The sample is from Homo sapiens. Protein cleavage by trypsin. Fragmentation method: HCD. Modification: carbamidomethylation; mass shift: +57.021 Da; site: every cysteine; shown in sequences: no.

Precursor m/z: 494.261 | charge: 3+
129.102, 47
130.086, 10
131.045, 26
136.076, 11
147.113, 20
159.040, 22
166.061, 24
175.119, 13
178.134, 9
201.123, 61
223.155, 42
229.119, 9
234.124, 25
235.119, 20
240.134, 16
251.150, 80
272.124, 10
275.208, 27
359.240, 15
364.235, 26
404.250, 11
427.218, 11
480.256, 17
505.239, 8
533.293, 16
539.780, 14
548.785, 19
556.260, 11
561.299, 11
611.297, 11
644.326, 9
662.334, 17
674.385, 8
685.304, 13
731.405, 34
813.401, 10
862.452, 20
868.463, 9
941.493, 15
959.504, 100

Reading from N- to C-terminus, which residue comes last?
Lysine, K.

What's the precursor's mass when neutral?
1479.761 Da. Working: subtract the proton mass 1.00728 from the m/z, then multiply by 3.

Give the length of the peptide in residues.
Residues: 12.

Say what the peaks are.
147.113 y1+ +K, 275.208 y2+ +K, 404.250 y3+ +E, 533.293 y4+ +E, 662.334 y5+ +E, 862.452 y7+ +SL, 959.504 y8+ +P, 480.256 y8++, 548.785 y9++ +H, 159.040 b1+ +[Carbamyl]-D, 272.124 b2+ +L, 129.102 y1-H2O+, 130.086 y1-NH3+, 644.326 y5-H2O+, 941.493 y8-H2O+, 539.780 y9-H2O++, 131.045 a1+, 201.123 SL internal, 223.155 LH-CO internal, 235.119 HP internal, 251.150 LH internal, 364.235 LLH internal, 427.218 PSLE internal, 556.260 PSLEE internal, 685.304 PSLEEE internal

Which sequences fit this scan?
{"[Carbamyl]-DLLHPSLEEEKK": 0.99}

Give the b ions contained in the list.
b1 and b2.

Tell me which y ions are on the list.
y1, y2, y3, y4, y5, y7, y8 and y9.

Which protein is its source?
Ribosomal protein eS27-like (RPS27L, Q71UM5), residues 6 to 17.

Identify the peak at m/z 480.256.
It is y8++ at m/z 480.256: the last 8 residues (PSLEEEKK), charge 2+.